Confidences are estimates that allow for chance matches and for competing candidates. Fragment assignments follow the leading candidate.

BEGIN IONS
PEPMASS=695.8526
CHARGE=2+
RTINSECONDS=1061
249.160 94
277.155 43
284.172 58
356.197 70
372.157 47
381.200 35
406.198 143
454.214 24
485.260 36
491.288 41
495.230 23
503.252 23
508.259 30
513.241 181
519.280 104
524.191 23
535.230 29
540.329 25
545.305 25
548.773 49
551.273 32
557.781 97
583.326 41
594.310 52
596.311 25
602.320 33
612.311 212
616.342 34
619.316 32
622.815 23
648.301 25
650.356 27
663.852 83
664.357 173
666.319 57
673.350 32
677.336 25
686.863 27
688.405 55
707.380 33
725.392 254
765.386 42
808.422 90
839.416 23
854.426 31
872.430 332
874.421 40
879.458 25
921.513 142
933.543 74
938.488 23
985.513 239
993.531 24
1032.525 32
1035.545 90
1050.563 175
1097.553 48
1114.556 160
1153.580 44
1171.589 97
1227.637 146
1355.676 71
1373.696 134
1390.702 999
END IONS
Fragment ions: 284.172: y2+ +HK | 513.241: y4+ +ND | 612.311: y5+ +V | 725.392: y6+ +I | 872.430: y7+ +M(+15.99) | 985.513: y8+ +L | 1114.556: y9+ +E | 557.781: y9++ | 1227.637: y10+ +L | 277.155: b2+ +YL | 406.198: b3+ +E | 519.280: b4+ +L | 666.319: b5+ +M(+15.99) | 495.230: y4-H2O+ | 707.380: y6-H2O+ | 854.426: y7-H2O+ | 921.513: y8-CH4SO+ | 1050.563: y9-CH4SO+ | 548.773: y9-H2O++ | 602.320: b5-CH4SO+ | 648.301: b5-H2O+ | 249.160: a2+ | 491.288: a4+ | 663.852: precursor-CH4SO++ | 1390.702: precursor+ | 503.252: int LELM(+15.99)
Ranking:
1. YLELM(+15.99)IVNDHK (prob. 99%)
Calculated monoisotopic mass: 1389.6962 Da
Error: -4.0 ppm
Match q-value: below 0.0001
Source protein: Disintegrin and metalloproteinase domain-containing protein 23 (Adam23, Q9R1V7)
Location: 297-307
Protein's organism: Mus musculus
Residues whose order the peaks leave open: N8-D9, H10-K11

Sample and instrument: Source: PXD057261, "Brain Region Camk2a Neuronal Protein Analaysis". Source species: Mus musculus. The sample: extract: BONCAT-labelled protein enrichment (DBCO beads). Proteolysis was carried out with trypsin. Spectra were acquired on timsTOF Pro.